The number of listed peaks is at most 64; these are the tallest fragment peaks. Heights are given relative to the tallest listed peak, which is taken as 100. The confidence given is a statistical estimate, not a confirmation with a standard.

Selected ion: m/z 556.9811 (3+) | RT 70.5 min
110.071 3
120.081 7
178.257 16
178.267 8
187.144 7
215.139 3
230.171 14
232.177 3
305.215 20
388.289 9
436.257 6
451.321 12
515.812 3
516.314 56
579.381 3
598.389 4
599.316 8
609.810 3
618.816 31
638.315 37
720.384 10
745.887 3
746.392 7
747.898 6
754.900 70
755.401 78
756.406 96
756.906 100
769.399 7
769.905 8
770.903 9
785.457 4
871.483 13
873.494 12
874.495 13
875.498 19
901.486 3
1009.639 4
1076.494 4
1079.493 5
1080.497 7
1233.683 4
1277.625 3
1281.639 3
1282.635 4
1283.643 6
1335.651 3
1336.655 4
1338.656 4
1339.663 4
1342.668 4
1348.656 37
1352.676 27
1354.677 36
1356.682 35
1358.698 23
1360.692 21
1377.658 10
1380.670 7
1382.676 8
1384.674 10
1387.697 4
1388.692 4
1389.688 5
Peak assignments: nothing assigned
Best hit: not identified
Neutral mass: 1667.921 Da

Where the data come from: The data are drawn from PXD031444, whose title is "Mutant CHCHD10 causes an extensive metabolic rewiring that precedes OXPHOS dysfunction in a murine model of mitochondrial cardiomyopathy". The sample material stems from Mus musculus. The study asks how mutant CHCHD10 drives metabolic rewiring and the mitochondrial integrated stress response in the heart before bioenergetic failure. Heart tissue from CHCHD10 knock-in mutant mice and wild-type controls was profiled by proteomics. Heart tissue was minced, homogenized and lysed in 9 M urea, 50 mM Tris pH 8 with phosphatase and protease inhibitors. LC-MS/MS was run on an Orbitrap Fusion Lumos. The peptides result from digestion with trypsin. Instrument = Orbitrap Fusion Lumos; fragmentation = HCD.